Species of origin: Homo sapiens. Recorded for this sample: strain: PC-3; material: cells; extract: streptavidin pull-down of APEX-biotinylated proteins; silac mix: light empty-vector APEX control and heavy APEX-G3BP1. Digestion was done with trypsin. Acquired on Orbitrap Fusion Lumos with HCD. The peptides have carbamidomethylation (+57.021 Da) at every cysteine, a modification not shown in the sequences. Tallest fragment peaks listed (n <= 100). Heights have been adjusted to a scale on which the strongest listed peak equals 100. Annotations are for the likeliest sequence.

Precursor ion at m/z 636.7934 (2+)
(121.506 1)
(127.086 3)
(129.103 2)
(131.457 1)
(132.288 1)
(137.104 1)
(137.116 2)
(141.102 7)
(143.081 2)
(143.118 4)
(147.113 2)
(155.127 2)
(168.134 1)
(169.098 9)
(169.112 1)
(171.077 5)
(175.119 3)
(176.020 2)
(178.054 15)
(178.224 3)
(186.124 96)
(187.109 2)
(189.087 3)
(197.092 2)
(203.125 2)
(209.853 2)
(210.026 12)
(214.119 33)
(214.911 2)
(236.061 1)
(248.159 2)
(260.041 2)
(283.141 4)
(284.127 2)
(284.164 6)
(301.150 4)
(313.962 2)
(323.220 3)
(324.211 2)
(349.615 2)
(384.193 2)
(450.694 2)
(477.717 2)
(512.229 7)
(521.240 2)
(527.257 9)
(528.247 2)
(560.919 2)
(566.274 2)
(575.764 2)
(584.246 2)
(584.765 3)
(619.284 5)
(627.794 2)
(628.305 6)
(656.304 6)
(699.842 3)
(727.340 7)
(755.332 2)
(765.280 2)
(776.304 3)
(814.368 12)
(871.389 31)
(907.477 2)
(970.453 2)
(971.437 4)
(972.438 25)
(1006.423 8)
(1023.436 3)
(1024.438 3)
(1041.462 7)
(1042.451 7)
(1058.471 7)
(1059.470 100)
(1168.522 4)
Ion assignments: 137.116 y_1-H2O+ | 155.127 y_1+ | 169.098 internal-VS-H2O | 171.077 internal-ST-H2O | 186.124 a_2+ | 187.109 internal-VS | 189.087 internal-ST | 197.092 b_2-NH3+ | 214.119 b_2+ | 283.141 b_3-H2O+ | 284.127 b_3-NH3+ | 301.150 b_3+ | 384.193 b_4-H2O+ | 477.717 y_9-H2O++ | 527.257 y_4+ | 528.247 b_6-H2O+ | 627.794 precursor-H2O++ | 656.304 y_5+ | 727.340 y_6+ | 814.368 y_7+ | 871.389 y_8+ | 972.438 y_9+ | 1041.462 y_10-H2O+ | 1042.451 y_10-NH3+ | 1059.470 y_10+
Possible identities:
#1 NVSTGSAENEEK(+8) 99%
Mods: a heavy SILAC label on K12
Elemental formula: C43[13C]6H81N13[15N]2O24
Precursor mass error: +0.1 ppm
Intensity explained: 70%
Bonds covered: 8 of 11
Species: Homo sapiens
Precursor neutral mass: 1271.572 Da
Stretches of unproven order: N1-V2, N9-E11